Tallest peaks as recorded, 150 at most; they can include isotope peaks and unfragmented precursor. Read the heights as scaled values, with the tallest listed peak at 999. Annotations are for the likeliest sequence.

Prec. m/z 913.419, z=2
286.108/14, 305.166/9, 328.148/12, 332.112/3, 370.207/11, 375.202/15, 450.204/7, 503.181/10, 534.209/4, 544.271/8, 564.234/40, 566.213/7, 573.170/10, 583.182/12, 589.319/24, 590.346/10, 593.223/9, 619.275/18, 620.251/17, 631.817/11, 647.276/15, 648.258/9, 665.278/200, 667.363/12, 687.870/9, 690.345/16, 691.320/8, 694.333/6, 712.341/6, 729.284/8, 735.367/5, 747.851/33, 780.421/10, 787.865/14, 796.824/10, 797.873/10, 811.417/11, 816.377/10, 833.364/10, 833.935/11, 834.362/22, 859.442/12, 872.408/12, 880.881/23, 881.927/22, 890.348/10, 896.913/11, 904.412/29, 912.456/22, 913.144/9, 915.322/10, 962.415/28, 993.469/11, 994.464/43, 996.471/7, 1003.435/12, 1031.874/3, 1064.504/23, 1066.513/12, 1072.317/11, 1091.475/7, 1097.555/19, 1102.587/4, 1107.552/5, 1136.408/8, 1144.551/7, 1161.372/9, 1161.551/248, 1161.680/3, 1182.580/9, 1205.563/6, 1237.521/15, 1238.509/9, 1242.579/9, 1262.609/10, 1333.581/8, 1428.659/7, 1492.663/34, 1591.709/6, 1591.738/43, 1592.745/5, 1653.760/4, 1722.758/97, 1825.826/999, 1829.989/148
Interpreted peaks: 375.202 [y_3 +AER] | 993.469 [y_7] | 1064.504 [y_8 +A] | 1161.551 [y_9 +P] | 1262.609 [y_10 +T] | 631.817 [y_10²⁺] | 1492.663 [y_12 +DD] | 1591.738 [y_13 +V] | 564.234 [b_5] | 665.278 [b_6 +T] | 833.364 [b_8 +PA] | 962.415 [b_9 +E] | 1237.521 [b_11 +QM[Oxidation]] | 1097.555 [y_9-CH4SO] | 1144.551 [y_9-NH3] | 1428.659 [y_12-CH4SO] | 787.865 [y_13-NH3²⁺] | 647.276 [b_6-H2O] | 904.412 [precursor-H2O²⁺] | 1825.826 [precursor] | 332.112 [internal DDT] | 619.275 [internal EQM[Oxidation]K[hydroxyisobutyryl]] | 1592.745 [y_13 13C]
What it could be:
1. AYVDDTPAEQM[Oxidation]K[hydroxyisobutyryl]AER (90%)
Calculated monoisotopic mass: 1824.8200 Da
Explained intensity: 66%
Neutral mass: 1824.823 Da
Order not shown by the fragments: A1-Y2, Q10-M11, A13-R15

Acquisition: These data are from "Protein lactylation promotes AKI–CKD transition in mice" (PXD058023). The biological material was derived from Mus musculus. Conditions of this sample: material: kidney. The digest was prepared with trypsin. The measurements were made on timsTOF Pro. Fragment m/z values are singly charged equivalents where a charge could be assigned, and as recorded otherwise.